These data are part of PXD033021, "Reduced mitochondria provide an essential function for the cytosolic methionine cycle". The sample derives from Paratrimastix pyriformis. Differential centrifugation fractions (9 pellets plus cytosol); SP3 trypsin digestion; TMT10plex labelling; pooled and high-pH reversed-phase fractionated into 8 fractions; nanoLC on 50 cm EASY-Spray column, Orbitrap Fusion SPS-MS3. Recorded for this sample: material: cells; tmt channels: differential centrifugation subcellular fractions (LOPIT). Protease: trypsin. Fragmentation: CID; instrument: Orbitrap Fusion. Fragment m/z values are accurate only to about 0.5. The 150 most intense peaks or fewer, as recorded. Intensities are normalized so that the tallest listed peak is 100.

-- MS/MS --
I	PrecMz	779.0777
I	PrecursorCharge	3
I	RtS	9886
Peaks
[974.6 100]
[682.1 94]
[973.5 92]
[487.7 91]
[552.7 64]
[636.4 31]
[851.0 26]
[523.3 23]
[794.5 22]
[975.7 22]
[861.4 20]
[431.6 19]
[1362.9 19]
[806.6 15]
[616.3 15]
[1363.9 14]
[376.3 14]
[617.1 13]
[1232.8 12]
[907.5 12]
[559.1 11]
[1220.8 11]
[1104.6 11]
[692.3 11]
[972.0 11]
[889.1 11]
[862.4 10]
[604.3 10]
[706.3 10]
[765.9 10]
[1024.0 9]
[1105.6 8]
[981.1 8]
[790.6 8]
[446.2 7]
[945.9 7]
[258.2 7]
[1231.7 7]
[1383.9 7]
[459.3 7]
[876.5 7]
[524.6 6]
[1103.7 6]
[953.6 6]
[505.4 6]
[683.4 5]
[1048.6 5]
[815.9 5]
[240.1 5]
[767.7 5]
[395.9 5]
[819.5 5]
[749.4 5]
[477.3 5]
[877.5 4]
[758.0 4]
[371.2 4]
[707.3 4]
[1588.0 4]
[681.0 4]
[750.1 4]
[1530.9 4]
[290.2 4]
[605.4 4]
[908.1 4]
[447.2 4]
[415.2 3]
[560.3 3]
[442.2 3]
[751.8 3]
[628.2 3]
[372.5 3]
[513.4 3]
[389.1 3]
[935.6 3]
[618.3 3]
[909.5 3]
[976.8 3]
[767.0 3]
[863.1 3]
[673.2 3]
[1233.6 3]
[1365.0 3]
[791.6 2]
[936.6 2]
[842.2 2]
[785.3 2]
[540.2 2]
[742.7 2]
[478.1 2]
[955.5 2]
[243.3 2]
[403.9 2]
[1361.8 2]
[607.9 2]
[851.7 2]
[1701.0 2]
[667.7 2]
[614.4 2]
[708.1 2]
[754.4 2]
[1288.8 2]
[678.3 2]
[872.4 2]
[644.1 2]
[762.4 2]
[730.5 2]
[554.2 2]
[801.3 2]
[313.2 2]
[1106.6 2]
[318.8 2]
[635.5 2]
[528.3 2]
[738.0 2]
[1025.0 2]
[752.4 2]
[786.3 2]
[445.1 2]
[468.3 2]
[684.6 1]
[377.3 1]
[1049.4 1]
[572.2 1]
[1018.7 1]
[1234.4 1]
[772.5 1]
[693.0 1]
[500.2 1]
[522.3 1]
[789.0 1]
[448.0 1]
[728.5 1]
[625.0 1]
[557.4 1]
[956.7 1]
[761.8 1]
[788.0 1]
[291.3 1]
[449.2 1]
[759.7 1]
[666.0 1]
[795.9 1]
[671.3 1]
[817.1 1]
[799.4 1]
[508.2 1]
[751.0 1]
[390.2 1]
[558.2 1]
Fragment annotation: 290.2 is y2 +DR, 446.2 is y4 +GV, 706.3 is y6 +M(+15.99)I, 819.5 is y7 +L, 876.5 is y8 +G, 973.5 is y9 +P, 487.7 is y9²⁺, 1104.6 is y10 +M, 552.7 is y10²⁺, 1232.8 is y11 +Q, 505.4 is b3 +(+229.16)-AGF, 604.3 is b4 +V, 790.6 is b5 +W, 861.4 is b6 +A, 431.6 is b6²⁺, 974.6 is b7 +I, 1103.7 is b8 +E, 1231.7 is b9 +Q, 616.3 is b9²⁺, 1362.9 is b10 +M, 682.1 is b10²⁺, 889.1 is b14²⁺, 1024.0 is b17²⁺ +IGV, 371.2 is y3-H2O, 955.5 is y9-H2O, 806.6 is b13-H2O²⁺, 477.3 is a3, 907.5 is y16-NH3²⁺ or y16-H2O²⁺, 605.4 is b4 M+1, 707.3 is y6 M+1, 791.6 is b5 M+1, 862.4 is b6 M+1, 877.5 is y8 M+1, 956.7 is y9-H2O M+1, 975.7 is b7 M+1, 1105.6 is y10 M+1, 1233.6 is y11 M+1, 1363.9 is b10 M+1
Best match: (+229.16)-AGFVWAIEQMPGLM(+15.99)IGVDR - 99%
Mods: a TMT 6/10/11-plex tag on the N-terminus and oxidation on M14
Molecular formula: C103[13C]4H168N25[15N]O28S2
Error: +1.9 ppm
Matched intensity: 62%
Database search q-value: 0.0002
Neutral mass: 2334.211 Da
Order not fixed by the main ion series: A1-F3, G16-V17, D18-R19